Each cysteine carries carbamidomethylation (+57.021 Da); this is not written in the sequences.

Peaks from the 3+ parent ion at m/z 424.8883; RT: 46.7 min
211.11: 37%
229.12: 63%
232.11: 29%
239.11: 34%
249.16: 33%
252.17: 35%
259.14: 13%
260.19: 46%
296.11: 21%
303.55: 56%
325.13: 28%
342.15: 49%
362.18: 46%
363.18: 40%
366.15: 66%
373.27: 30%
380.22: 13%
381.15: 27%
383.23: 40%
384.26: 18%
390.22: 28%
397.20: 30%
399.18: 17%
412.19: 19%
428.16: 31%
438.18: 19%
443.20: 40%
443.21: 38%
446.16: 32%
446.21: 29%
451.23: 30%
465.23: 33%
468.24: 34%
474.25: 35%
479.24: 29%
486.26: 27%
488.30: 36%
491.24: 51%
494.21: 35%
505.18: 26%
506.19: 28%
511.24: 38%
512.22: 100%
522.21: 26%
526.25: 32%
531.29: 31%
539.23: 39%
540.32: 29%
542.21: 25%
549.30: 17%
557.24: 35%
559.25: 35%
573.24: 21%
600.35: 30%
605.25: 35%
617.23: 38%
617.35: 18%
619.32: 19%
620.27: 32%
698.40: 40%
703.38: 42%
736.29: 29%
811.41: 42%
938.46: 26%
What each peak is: y2 at 260.19, b3 at 342.15, y3 at 373.27, b4 at 443.20, y4 at 488.30, b5-H2O at 539.23, b5 at 557.24, y5 at 617.35, y6-H2O at 698.40
Candidate sequences:
#1 FGHTNVEDLLK (confidence 99%)
Intensity explained: 15%
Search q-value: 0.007
Order taken from the database: F1-H3, L10-K11

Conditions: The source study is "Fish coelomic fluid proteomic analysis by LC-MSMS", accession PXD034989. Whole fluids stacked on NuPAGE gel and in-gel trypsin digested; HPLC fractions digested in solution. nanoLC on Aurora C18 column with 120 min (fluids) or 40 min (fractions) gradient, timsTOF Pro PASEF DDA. Digestion protease: trypsin. Mass spectrometer used: timsTOF Pro.